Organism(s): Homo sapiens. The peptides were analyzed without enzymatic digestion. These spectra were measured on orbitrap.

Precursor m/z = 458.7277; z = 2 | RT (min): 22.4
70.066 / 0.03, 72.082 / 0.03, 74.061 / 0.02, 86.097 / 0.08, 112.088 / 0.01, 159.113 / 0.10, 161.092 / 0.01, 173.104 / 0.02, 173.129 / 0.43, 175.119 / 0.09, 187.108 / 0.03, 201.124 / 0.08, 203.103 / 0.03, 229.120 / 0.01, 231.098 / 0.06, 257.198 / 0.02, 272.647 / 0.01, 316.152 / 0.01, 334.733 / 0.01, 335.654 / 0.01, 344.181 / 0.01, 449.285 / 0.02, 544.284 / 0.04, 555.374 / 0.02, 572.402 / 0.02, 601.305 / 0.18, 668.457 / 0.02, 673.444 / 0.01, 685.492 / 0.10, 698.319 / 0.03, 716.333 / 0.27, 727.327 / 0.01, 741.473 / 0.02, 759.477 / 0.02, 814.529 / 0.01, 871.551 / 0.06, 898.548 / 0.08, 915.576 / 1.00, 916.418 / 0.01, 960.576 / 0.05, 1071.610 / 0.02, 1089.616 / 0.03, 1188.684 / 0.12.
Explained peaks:
mz,ion
70.066,imm P
86.097,imm L/I
112.088,imm R-NH3
173.129,a2
175.119,y1
201.124,b2
272.647,y5 2+
316.152,b3
544.284,y5
601.305,y6
698.319,y7-H2O
716.333,y7
Peptide: SIDGPNASR (near certain)
Modified residues: none | Theoretical neutral mass: 915.4410 Da | Precursor error: -0.2 ppm | Bond coverage: 4 of 8 | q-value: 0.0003 | From protein: Erbin (ERBIN, Q96RT1) | Location: 1133-1141 | Species: Homo sapiens | Residues the ladder does not order: S1-I2, P5-S8
Probably mixed in: SVVETWKKNKR (3+, m/z 458.93): b2 187.108, y5 673.444, y7 960.576, y8 1089.616, y9 1188.684